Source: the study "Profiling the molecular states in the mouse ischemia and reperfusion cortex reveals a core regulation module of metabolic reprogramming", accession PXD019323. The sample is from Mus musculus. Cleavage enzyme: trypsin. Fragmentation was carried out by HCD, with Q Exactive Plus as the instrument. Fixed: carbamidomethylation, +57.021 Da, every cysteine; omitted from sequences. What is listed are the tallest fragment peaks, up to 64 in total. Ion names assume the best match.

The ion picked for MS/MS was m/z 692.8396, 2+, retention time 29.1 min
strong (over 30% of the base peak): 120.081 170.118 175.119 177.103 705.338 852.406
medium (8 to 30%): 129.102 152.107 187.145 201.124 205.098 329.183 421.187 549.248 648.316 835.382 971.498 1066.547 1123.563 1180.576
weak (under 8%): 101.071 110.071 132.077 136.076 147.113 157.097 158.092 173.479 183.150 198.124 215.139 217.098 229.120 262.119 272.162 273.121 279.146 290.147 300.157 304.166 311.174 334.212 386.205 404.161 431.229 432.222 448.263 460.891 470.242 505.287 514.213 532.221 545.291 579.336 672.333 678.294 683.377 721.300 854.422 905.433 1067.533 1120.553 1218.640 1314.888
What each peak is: y1 (175.119) | y2 (290.147) | y3 (421.187) | y4 (549.248) | y5 (648.316) | y6 (705.338) | y7 (852.406) | y8 (1066.547) | y9 (1123.563) | y10 (1180.576) | b2 (205.098) | b3 (262.119) | y1-NH3 (158.092) | y2-NH3 (273.121) | y3-NH3 (404.161) | y4-NH3 (532.221) | y7-NH3 (835.382) | a2 (177.103) | internal GV-CO (129.102) | internal GV (157.097) | internal GK[+86.0368] (272.162) | internal FGV (304.166) | internal GGK[+86.0368] (329.183) | internal FGVQ (432.222) | Q immonium (101.071) | F immonium (120.081)
Peptide matches:
* GFGGK[+86.0368]FGVQMDR, probability 0.90
Molecular formula: C61H93N17O18S
Monoisotopic mass: 1383.6605 Da
Precursor error: +3.0 ppm
Explained intensity: 66%
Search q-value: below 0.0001
Neutral mass: 1383.665 Da